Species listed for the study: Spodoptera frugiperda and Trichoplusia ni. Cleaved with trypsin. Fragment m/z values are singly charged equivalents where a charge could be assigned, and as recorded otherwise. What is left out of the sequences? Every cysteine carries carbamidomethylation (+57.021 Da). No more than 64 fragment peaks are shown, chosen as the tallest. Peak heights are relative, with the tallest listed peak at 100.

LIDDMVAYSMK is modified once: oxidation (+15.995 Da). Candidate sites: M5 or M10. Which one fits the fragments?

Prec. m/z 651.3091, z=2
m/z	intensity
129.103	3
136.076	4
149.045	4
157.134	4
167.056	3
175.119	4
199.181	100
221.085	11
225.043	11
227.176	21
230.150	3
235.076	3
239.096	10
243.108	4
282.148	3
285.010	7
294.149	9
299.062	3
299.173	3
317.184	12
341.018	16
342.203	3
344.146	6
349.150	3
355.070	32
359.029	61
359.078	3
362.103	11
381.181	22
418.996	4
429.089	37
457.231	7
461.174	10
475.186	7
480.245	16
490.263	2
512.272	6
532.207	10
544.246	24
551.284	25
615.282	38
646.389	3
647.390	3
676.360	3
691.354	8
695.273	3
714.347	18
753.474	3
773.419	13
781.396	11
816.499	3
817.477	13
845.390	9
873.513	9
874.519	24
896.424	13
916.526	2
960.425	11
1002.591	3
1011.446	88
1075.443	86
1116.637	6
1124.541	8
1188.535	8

Judged by y(3) at 381.181, y(4) at 544.246 and y(5) at 615.282, the fit is to M10 and not to M5. So it is M10: LIDDMVAYSM[Oxidation]K.

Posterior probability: 99%
Assignments: 129.103: y(1)-H2O, 136.076: immonium Y, 199.181: a(2), 227.176: b(2), 230.150: y(2)-CH4SO, 294.149: y(2), 317.184: y(3)-CH4SO, 342.203: b(3), 344.146: IDD internal, 362.103: DDM internal, 381.181: y(3), 457.231: b(4), 461.174: DDMV internal, 475.186: IDDM internal, 480.245: y(4)-CH4SO, 544.246: y(4), 551.284: y(5)-CH4SO, 615.282: y(5), 714.347: y(6), 781.396: y(7)-CH4SO, 845.390: y(7), 896.424: y(8)-CH4SO, 960.425: y(8), 1011.446: y(9)-CH4SO, 1075.443: y(9), 1188.535: y(10)